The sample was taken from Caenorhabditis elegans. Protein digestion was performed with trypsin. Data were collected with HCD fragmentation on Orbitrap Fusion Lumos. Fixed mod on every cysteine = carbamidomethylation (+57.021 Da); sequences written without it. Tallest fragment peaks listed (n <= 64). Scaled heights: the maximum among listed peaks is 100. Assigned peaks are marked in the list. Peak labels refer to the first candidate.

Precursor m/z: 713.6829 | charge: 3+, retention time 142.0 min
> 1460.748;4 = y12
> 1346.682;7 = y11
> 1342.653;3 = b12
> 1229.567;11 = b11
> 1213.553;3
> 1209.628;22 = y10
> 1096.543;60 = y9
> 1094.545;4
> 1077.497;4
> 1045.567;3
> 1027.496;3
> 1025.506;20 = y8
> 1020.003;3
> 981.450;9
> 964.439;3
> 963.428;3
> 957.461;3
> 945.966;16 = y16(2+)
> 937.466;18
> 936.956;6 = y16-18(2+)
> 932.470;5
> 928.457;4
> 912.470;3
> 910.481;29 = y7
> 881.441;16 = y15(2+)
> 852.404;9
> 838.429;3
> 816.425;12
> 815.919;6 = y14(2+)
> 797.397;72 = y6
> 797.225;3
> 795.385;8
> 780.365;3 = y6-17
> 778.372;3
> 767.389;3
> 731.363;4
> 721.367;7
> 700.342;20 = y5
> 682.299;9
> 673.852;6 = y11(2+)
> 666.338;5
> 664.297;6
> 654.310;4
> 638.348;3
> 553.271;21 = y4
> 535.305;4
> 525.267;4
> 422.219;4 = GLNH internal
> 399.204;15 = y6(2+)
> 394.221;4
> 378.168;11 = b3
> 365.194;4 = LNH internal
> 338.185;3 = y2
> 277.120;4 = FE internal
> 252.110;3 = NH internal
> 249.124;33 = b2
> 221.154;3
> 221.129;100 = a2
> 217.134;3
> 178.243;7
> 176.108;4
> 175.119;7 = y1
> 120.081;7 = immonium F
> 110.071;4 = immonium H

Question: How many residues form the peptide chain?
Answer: The peptide is 18 residues long.

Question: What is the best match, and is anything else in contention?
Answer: TFEMGLNHIADLPFSQYR - confident, 99%

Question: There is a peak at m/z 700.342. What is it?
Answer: m/z 700.342, ion y5, the last 5 residues (FSQYR), charge 1+.

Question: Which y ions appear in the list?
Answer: y1, y2, y4, y5, y6, y7, y8, y9, y10, y11, y12, y14, y15 and y16.

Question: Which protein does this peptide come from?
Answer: Cathepsin L-like (cpl-1, O45734), residues 75 to 92.

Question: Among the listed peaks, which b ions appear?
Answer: b2, b3, b11 and b12.